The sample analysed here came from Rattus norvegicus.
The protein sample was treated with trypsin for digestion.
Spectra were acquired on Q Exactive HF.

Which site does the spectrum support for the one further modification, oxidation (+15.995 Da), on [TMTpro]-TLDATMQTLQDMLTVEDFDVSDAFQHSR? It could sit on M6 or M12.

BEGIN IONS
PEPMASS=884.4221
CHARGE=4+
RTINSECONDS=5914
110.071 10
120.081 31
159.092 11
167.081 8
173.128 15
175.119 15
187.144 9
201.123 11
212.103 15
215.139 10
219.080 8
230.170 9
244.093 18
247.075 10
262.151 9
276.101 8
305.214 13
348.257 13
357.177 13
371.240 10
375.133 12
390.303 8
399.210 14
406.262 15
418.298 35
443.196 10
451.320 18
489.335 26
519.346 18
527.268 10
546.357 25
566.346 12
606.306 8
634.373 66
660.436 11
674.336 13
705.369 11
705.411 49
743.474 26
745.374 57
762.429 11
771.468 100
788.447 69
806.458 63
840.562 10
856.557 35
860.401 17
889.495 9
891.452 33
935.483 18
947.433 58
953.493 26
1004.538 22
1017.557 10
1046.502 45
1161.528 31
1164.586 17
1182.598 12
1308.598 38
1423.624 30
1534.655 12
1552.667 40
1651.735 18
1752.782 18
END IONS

The observation of b6 at 953.493 and b8 at 1182.598 is consistent with M6 and inconsistent with M12. Site: M6. Peptide: [TMTpro]-TLDATM[Oxidation]QTLQDMLTVEDFDVSDAFQHSR.

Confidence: very strong
Identified fragments: 175.12 y1; 262.15 y2; 399.21 y3; 527.27 y4; 674.34 y5; 745.37 y6; 860.40 y7; 947.43 y8; 1046.50 y9; 1161.53 y10; 1308.60 y11; 1423.62 y12; 1552.67 y13; 1651.74 y14; 1752.78 y15; 406.26 b1; 519.35 b2; 634.37 b3; 705.41 b4; 806.46 b5; 953.49 b6; 1182.60 b8; 1534.66 y13-H2O; 788.45 b5-H2O; 889.50 b6-CH4SO; 935.48 b6-H2O; 1017.56 b7-CH4SO; 1164.59 b8-H2O; 173.13 internal TV-CO; 187.14 internal TL-CO; 201.12 internal TV; 215.14 internal TL; 219.08 internal DM-CO; 244.09 internal QD; 247.08 internal DM; 276.10 internal M[Oxidation]Q; 357.18 internal LQD; 375.13 internal QDM; 110.07 H immonium; 120.08 F immonium; 305.21 intact tag